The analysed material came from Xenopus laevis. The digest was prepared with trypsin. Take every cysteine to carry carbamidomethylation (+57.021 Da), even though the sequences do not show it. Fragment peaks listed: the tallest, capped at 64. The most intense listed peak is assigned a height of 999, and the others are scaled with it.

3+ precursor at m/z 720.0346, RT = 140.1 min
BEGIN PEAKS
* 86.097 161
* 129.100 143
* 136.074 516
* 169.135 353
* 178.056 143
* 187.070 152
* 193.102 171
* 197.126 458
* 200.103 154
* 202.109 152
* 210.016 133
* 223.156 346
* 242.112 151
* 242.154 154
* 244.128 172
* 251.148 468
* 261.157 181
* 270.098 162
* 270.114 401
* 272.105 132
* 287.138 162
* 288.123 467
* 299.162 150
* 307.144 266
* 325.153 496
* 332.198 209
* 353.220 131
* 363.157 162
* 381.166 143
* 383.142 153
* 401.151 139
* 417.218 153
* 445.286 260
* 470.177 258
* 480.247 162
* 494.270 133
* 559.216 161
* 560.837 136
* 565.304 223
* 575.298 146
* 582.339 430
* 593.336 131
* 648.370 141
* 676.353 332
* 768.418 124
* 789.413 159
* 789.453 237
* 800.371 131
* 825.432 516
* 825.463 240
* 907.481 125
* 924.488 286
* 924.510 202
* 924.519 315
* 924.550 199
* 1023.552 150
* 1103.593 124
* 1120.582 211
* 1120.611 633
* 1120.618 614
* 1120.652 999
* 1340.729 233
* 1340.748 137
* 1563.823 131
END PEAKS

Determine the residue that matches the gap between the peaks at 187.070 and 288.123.
The gap amounts to 101.053; the matching residue is threonine (T) at residue mass 101.048.

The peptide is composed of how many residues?
20 residues in total.

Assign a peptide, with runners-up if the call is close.
* EGTMSAQLGYPVVGWHIANK, secure

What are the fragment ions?
1120.618 (y(10)), 136.074 (Y immonium), 825.432 (y(7)), 288.123 (b(3)), 582.339 (y(5)), 270.114 (b(3)-H2O), 676.353 (int(PVVGWH)), 445.286 (y(4)), 1340.729 (y(12)), 565.304 (y(5)-NH3), 332.198 (y(3)), 924.510 (y(8)), 261.157 (y(2)), 244.128 (y(2)-NH3), 287.138 (int(SAQ)), 86.097 (L/I immonium), 559.216 (b(6)-H2O), 417.218 (int(GYPV)), 187.070 (b(2)), 1023.552 (y(9)), 129.100 (y(1)-H2O), 381.166 (int(GWH)), 401.151 (b(4)-H2O), 560.837 (y(10)^2), 353.220 (int(PVVG)), 800.371 (b(8)-H2O), 907.481 (y(8)-NH3), 1103.593 (y(10)-NH3), 768.418 (y(6))

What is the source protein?
Dystroglycan 1 (dag1.L, Q6GNK8), residues 279 to 298; the same sequence is also encoded elsewhere (other genes: 4).

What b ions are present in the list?
b2 and b3.

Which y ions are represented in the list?
y2, y3, y4, y5, y6, y7, y8, y9, y10 and y12.